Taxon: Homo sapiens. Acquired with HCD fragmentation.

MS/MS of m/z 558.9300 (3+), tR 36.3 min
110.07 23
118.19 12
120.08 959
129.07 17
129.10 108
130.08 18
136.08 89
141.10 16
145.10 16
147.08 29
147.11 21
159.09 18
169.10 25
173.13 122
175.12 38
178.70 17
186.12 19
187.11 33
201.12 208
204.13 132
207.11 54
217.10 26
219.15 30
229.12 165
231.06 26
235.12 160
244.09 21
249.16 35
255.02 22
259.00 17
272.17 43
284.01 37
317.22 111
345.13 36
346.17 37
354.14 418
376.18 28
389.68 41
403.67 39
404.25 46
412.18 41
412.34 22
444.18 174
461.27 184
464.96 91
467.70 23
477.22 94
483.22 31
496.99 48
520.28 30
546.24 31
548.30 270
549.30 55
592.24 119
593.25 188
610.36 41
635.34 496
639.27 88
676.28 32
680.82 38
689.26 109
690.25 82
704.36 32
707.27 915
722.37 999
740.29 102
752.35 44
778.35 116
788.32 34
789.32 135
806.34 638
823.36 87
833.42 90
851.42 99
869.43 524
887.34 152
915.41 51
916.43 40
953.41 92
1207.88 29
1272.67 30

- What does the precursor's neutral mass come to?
  M = (m/z − 1.00728) × 3 = 1673.768 Da.

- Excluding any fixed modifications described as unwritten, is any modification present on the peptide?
  Modifications to report: none.

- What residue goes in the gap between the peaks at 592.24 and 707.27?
  A residue mass of 115.03, that of aspartate (D), matches the observed gap of 115.03.

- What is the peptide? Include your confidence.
  #1 PHNGADDVFSSSGSLGK, very high, 98%

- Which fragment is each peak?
  * 147.11 = y1
* 204.13 = y2
* 317.22 = y3
* 404.25 = y4
* 461.27 = y5
* 548.30 = y6
* 635.34 = y7
* 722.37 = y8
* 869.43 = y9
* 235.12 = b2
* 477.22 = b5
* 592.24 = b6
* 707.27 = b7
* 354.14 = b7 2+
* 806.34 = b8
* 403.67 = b8 2+
* 953.41 = b9
* 129.10 = y1-H2O
* 130.08 = y1-NH3
* 186.12 = y2-H2O
* 187.11 = y2-NH3
* 704.36 = y8-H2O
* 851.42 = y9-H2O
* 689.26 = b7-H2O
* 690.25 = b7-NH3
* 345.13 = b7-H2O 2+
* 788.32 = b8-H2O
* 789.32 = b8-NH3
* 778.35 = a8
* 129.07 = int GA
* 173.13 = int SL-CO
* 201.12 = int SL
* 231.06 = int DD
* 244.09 = int GAD
* 110.07 = immonium H
* 120.08 = immonium F

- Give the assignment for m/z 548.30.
  m/z 548.30 is assigned as y6, that is, the last 6 residues (SGSLGK), charge 1+.

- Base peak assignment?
  The identity of the m/z 722.37 peak is y8: the last 8 residues (SSSGSLGK), charge 1+.

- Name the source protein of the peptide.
  MRG/MORF4L-binding protein (MRGBP, Q9NV56), residues 136 to 152.